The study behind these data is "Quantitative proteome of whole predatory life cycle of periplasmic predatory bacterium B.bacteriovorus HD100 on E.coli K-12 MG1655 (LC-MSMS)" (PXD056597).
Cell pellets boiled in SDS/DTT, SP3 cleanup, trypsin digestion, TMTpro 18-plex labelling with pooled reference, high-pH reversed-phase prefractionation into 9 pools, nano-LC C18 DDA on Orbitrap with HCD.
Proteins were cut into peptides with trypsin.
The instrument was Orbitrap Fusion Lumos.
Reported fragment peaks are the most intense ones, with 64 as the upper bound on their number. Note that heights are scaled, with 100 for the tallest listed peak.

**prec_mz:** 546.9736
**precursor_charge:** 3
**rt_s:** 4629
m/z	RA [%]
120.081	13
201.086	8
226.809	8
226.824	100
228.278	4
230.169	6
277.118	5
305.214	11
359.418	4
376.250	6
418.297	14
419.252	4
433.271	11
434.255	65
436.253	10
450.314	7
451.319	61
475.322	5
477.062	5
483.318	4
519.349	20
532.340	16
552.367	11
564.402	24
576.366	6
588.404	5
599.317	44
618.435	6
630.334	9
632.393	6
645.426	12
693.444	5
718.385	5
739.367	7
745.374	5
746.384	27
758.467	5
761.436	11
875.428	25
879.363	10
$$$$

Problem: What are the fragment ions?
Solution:
- 451.319: y1 +K[+304.2071]
- 564.402: y2 +L
- 693.444: y3 +E
- 436.253: b1 +[+304.2071]-M
- 599.317: b2 +Y
- 746.384: b3 +F
- 875.428: b4 +E
- 718.385: a3
- 120.081: imm(F)
- 305.214: intact tag

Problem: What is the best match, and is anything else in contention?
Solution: [+304.2071]-MYFEAELK[+304.2071], 99%

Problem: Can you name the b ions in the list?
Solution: b1, b2, b3 and b4.